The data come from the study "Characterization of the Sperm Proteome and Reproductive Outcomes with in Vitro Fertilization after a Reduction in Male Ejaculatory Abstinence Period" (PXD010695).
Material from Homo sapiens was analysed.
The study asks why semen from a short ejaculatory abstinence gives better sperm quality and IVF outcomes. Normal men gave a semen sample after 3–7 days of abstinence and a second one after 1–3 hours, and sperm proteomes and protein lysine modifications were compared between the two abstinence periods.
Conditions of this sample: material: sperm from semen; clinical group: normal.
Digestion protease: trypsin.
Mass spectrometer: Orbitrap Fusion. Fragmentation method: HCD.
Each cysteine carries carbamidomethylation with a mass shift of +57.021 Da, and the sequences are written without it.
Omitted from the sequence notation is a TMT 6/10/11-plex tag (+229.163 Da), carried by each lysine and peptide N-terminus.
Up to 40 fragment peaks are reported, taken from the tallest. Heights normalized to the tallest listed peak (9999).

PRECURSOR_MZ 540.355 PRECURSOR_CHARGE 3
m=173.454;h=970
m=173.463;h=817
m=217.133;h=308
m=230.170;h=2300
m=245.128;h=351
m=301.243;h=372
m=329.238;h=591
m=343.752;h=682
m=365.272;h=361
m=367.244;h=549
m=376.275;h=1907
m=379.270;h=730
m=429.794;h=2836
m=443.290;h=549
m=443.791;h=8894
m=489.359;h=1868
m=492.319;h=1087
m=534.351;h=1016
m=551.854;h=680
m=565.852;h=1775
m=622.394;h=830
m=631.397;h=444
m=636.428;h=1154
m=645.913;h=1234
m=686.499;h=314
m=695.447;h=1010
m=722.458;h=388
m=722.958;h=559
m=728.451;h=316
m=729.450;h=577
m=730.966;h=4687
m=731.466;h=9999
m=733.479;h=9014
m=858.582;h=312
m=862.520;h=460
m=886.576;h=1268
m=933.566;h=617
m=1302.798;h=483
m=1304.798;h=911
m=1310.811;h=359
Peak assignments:
376.275,y_1 +K
489.359,y_2 +I
636.428,y_3 +F
733.479,y_4 +P
367.244,y_4(2+)
862.520,y_5 +E
933.566,y_6 +A
645.913,y_7(2+) +K
329.238,b_1 +V
686.499,b_2 +K
343.752,b_2(2+)
379.270,b_3(2+) +A
886.576,b_4 +E
443.791,b_4(2+)
492.319,b_5(2+) +P
565.852,b_6(2+) +F
622.394,b_7(2+) +I
301.243,a_1
858.582,a_4
534.351,precursor-18(3+)
217.133,int PF-28
245.128,int PF
230.170,cleaved tag
Candidate peptides:
  VKAEPFIK (confidence 99%)
Formula: C69[13C]12H134N13[15N]3O17
Calculated monoisotopic mass: 1618.0426 Da
Share of listed intensity explained: 59%
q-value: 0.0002
Observed mass: 1618.043 Da